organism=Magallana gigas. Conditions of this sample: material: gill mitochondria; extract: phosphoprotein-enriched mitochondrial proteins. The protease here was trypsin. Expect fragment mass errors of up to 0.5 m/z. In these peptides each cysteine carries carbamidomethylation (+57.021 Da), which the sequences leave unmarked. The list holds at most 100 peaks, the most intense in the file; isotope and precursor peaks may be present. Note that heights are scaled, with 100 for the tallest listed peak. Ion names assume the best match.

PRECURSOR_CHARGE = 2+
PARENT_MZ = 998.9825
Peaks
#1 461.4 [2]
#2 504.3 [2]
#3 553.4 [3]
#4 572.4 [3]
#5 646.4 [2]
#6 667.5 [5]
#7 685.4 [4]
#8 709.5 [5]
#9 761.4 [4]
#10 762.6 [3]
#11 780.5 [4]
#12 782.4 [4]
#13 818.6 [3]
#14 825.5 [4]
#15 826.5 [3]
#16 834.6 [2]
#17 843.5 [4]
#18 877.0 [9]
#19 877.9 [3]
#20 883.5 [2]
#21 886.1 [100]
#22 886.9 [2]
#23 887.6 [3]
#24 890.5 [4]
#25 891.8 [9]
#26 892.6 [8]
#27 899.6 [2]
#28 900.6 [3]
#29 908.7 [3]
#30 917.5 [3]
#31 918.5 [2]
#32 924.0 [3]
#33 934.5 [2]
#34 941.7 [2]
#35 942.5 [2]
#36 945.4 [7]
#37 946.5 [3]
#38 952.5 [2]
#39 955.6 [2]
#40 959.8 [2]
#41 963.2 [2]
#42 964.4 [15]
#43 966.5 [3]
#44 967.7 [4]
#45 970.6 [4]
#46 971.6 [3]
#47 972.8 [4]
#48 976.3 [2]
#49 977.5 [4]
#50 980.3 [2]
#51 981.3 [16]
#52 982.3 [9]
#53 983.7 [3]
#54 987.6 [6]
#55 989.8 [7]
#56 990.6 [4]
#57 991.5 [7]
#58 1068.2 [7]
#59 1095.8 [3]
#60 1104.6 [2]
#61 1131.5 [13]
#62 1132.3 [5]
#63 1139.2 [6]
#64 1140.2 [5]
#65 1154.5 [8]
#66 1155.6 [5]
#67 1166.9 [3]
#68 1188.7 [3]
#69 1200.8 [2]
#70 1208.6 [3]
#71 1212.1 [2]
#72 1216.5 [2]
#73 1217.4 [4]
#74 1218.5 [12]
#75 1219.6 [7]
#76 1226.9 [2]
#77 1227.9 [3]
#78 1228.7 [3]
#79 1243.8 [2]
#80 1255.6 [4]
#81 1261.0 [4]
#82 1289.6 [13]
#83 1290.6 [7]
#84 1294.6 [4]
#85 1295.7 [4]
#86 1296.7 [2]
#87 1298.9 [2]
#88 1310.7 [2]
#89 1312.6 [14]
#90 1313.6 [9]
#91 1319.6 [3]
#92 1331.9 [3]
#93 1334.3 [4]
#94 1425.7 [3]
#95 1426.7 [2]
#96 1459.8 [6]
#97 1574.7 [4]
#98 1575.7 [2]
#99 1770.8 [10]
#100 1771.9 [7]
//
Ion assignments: 461.4 (y4), 646.4 (y6), 761.4 (y7), 890.5 (y8), 991.5 (y9), 1154.5 (y10), 1255.6 (y11), 1312.6 (y12), 1425.7 (y13), 572.4 (b5), 685.4 (b6), 843.5 (b8), 1294.6 (y12-H2O), 667.5 (b6-H2O), 825.5 (b8-H2O), 1218.5 (b11-H2O), 1155.6 (y10 M+1), 1219.6 (b11-H2O M+1), 1313.6 (y12 M+1), 1426.7 (y13 M+1)
Top candidate: VMIDLLGTYTEDNASQAR (fairly confident, 90%)
Chemical formula: C84H137N23O31S
Mass error: -3.4 ppm
Bond coverage: 9 of 17
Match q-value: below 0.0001
Residues the ladder does not order: V1-L5, N13-A14, S15-R18